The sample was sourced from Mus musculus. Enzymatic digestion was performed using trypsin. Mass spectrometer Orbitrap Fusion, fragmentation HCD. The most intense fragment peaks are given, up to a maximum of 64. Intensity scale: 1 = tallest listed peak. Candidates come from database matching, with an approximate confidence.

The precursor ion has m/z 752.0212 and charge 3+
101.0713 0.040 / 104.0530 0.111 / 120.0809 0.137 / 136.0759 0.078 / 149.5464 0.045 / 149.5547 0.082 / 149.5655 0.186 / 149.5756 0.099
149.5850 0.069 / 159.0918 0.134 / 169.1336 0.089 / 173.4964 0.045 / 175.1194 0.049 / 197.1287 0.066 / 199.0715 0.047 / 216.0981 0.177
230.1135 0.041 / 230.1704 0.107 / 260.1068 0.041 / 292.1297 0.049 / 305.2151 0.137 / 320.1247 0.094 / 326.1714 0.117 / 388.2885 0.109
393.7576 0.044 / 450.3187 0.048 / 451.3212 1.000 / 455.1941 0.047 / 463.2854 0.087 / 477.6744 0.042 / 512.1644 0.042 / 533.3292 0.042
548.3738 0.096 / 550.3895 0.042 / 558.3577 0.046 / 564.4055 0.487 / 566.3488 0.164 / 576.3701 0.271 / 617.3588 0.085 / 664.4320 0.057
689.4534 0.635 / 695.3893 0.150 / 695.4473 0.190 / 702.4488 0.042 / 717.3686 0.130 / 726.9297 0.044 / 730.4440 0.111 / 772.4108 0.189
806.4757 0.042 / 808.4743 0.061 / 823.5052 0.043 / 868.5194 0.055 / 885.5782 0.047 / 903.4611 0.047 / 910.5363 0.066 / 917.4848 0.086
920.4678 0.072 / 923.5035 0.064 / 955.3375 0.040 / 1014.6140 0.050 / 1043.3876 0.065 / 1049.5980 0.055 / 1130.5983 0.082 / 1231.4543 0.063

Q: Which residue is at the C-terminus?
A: K, that is, lysine.

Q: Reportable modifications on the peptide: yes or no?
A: Yes. To be listed: carbamidomethylation on C6 and a TMTpro tag on K17.

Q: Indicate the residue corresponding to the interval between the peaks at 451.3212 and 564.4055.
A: Taking the difference yields 113.0843, in agreement with leucine or isoleucine (L/I), residue mass 113.0841.

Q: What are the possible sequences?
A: FGDYQC[Carbamidomethyl]NSAMGISQMLK[TMTpro] 99%

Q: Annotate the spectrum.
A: 451.32 [y_1], 564.41 [y_2], 695.45 [y_3], 823.51 [y_4], 910.54 [y_5], 320.12 [b_3], 1043.39 [b_9], 1231.45 [b_11], 806.48 [y_4-NH3], 292.13 [a_3], 260.11 [internal AMG], 101.07 [imm Q], 104.05 [imm M], 120.08 [imm F], 136.08 [imm Y], 305.22 [whole tag]

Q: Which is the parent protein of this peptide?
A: Arginine--tRNA ligase, cytoplasmic (Rars1, Q9D0I9), residues 110 to 126.

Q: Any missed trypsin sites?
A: No, none.